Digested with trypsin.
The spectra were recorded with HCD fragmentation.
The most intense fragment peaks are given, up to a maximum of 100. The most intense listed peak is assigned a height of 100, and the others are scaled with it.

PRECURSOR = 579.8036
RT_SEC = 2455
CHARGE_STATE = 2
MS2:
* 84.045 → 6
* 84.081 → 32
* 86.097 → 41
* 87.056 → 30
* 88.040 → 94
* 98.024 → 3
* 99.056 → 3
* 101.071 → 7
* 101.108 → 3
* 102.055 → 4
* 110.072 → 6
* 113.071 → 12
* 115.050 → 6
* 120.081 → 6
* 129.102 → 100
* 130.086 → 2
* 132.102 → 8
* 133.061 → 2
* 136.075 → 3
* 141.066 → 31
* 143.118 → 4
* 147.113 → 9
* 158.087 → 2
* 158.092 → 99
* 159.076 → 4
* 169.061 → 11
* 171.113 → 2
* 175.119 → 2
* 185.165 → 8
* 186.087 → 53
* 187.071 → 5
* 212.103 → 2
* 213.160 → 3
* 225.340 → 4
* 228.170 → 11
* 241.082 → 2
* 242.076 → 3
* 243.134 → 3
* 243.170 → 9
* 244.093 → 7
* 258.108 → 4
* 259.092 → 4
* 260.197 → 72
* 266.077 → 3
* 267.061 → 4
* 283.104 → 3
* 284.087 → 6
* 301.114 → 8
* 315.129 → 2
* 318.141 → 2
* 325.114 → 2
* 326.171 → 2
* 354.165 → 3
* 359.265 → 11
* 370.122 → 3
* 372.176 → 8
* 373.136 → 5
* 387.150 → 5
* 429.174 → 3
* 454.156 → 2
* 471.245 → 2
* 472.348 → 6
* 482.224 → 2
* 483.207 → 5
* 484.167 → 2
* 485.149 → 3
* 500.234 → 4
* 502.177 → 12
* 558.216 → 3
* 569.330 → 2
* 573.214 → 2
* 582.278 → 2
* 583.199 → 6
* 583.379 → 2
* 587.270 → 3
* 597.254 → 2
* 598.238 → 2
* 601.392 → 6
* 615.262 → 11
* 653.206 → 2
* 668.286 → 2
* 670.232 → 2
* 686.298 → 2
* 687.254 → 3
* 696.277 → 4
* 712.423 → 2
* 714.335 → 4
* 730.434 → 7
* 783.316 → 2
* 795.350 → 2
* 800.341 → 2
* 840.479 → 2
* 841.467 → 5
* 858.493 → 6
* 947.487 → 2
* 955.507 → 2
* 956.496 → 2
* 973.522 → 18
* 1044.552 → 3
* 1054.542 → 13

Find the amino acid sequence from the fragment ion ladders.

The neutral mass of the precursor (m/z 579.8036, 2+) is 1157.593 Da.

Stepping through the y ions from the C-terminus, beginning from water plus a proton (19.018):
y1 132.102: +113.084 = L/I
y2 260.197: +128.095 = K
y3 359.265: +99.068 = V
y4 472.348: +113.083 = L/I
y5 601.392: +129.044 = E
y6 730.434: +129.042 = E
y7 858.493: +128.059 = Q
y8 973.522: +115.029 = D
y9 1044.552: +71.030 = A
Subtracting the last y ion from MH+: 114.05 = N

Start at 1.007 (a proton) and follow the b series from the N-terminus:
b2 186.087: +185.080 = a gap (could be A + N, or G + Q, in either order)
b3 301.114: +115.027 = D
b4 429.174: +128.060 = Q
b5 558.216: +129.042 = E
b6 687.254: +129.038 = E
b7 800.341: +113.087 = L/I
MH+ minus water minus the last b ion: 340.25 = residues left unassigned

Answer: the peptide is NADQEELVKI, with calculated mass 1157.593 Da. Caveat: nothing in these steps tells L from I.

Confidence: 99%
Peak labels: 84.045 -> imm(E-H2O), 84.081 -> imm(K-NH3), 86.097 -> imm(L/I), 87.056 -> a1, 88.040 -> imm(D), 101.071 -> imm(Q), 101.108 -> imm(K), 102.055 -> imm(E), 132.102 -> y1, 158.092 -> a2, 159.076 -> internal AD-CO, 169.061 -> b2-NH3, 185.165 -> internal LV-CO, 186.087 -> b2, 187.071 -> internal AD, 213.160 -> internal LV, 228.170 -> internal VK, 241.082 -> internal EE-H2O, 243.134 -> internal EL, 243.170 -> y2-NH3, 244.093 -> internal DQ, 258.108 -> internal QE, 259.092 -> internal EE, 260.197 -> y2, 283.104 -> b3-H2O, 284.087 -> b3-NH3, 301.114 -> b3, 315.129 -> internal ADQ, 354.165 -> internal EEL-H2O, 359.265 -> y3, 372.176 -> internal EEL, 373.136 -> internal DQE, 387.150 -> internal QEE, 429.174 -> b4, 471.245 -> internal EELV, 472.348 -> y4, 500.234 -> internal QEEL, 502.177 -> internal DQEE, 558.216 -> b5, 583.379 -> y5-H2O, 601.392 -> y5, 670.232 -> b6-NH3, 687.254 -> b6, 712.423 -> y6-H2O, 730.434 -> y6, 783.316 -> b7-NH3, 800.341 -> b7, 840.479 -> y7-H2O, 841.467 -> y7-NH3, 858.493 -> y7, 955.507 -> y8-H2O, 956.496 -> y8-NH3, 973.522 -> y8, 1044.552 -> y9